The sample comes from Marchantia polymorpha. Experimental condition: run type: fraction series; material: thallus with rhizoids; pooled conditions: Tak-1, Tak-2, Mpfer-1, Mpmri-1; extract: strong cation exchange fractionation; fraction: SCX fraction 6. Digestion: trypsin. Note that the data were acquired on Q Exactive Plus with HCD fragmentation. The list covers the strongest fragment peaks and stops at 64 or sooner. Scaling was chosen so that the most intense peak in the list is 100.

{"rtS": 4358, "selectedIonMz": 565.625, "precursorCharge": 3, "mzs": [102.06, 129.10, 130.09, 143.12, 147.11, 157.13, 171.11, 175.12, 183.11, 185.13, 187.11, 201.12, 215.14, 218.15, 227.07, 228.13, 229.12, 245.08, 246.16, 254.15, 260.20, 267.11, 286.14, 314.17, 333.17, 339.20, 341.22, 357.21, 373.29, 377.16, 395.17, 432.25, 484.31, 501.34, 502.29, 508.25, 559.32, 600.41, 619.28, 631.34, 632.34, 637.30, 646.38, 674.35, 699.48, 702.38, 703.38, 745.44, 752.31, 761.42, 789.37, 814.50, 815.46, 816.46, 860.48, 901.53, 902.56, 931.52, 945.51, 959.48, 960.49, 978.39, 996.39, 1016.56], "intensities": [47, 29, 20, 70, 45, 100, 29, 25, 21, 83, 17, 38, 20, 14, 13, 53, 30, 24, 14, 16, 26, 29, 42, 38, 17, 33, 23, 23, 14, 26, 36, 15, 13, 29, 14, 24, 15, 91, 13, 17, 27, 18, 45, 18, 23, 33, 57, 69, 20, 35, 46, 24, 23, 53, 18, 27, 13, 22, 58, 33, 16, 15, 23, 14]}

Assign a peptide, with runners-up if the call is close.
EHQLEDEDVVQIIK
Certainty: near certain, 99%

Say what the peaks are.
147.11 y(1) | 260.20 y(2) | 501.34 y(4) | 600.41 y(5) | 699.48 y(6) | 814.50 y(7) | 267.11 b(2) | 395.17 b(3) | 508.25 b(4) | 637.30 b(5) | 752.31 b(6) | 996.39 b(8) | 129.10 y(1)-H2O | 130.09 y(1)-NH3 | 484.31 y(4)-NH3 | 377.16 b(3)-H2O | 619.28 b(5)-H2O | 978.39 b(8)-H2O | 102.06 a(1) | 314.17 int. DVV
Likely also present: GLGLDDALEAR [z=2] - 171.11 b(2) | 175.12 y(1) | 228.13 b(3) | 246.16 y(2) | 341.22 b(4) | 559.32 y(5) | 674.35 y(6) | 789.37 y(7) | 959.48 y(9)